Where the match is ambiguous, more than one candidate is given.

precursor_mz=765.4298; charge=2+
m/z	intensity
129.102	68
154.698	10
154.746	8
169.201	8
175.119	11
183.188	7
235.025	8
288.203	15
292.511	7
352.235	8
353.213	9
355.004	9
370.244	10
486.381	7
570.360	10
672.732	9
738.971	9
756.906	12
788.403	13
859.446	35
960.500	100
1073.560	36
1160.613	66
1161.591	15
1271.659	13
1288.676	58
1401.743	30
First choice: KLQSITAELEEIR (secure)
PTMs: none | Formula: C66H116N18O23 | Calculated monoisotopic mass: 1528.8461 Da | Precursor error: -0.7 ppm | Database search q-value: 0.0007 | Observed mass: 1528.845 Da | Order taken from the database: S4-I5, A7-E11
Labelled peaks:
960.500 y8
1160.613 y10
1288.676 y11
859.446 y7
1401.743 y12
288.203 y2
1271.659 y11-NH3
175.119 y1
370.244 b3
570.360 b5
352.235 b3-H2O

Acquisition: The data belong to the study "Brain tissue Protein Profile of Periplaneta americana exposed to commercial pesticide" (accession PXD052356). This one is from Periplaneta americana. Sample details: material: brain tissue; treatment: commercial pesticide (Laxman Rekha). Digested with trypsin. Spectra were recorded on Q Exactive using HCD fragmentation.